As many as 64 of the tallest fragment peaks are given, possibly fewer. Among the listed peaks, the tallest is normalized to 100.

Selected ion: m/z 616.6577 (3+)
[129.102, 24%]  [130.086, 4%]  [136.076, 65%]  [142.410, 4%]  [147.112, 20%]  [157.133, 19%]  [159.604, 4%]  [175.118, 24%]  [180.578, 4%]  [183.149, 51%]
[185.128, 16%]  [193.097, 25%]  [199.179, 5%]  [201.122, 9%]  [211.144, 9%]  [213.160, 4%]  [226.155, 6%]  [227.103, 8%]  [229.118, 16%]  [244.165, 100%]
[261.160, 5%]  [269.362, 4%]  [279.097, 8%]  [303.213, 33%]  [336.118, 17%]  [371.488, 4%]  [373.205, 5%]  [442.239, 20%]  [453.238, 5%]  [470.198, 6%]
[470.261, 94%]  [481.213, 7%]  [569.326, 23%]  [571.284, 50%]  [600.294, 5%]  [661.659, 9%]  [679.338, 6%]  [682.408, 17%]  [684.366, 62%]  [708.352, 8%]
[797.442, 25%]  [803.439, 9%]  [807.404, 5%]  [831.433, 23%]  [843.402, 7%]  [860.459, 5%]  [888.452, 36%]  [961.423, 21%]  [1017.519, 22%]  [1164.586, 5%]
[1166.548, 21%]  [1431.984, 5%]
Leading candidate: RGLDELFGYDLVPEPK
Estimated confidence: 99%
Elemental formula: C85H130N20O26
Precursor error: +2.6 ppm
Intensity explained: 72%
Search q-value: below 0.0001
Protein match: Cytochrome c oxidase subunit 5A, mitochondrial (TRIADDRAFT_22356, B3RT21)
Location: 26-41
Explained peaks: y(1)-H2O at 129.102, y(1)-NH3 at 130.086, imm(Y) at 136.076, y(1) at 147.112, internal LD-CO at 201.122, internal LV at 213.160, y(2)-H2O at 226.155, internal PE at 227.103, internal LD at 229.118, y(2) at 244.165, internal LF at 261.160, internal YD at 279.097, internal GYD at 336.118, y(3) at 373.205, b(4) at 442.239, y(4)-NH3 at 453.238, y(4) at 470.261, y(5) at 569.326, b(5) at 571.284, y(6) at 682.408, b(6) at 684.366, y(7) at 797.442, a(7) at 803.439, b(7) at 831.433, a(8) at 860.459, b(8) at 888.452, y(9) at 1017.519, y(10) at 1164.586, b(10) at 1166.548

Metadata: The material is from Trichoplax sp. H2. Recorded for this sample: material: whole animals. Protease: trypsin. Which instrument and fragmentation? Q Exactive and HCD.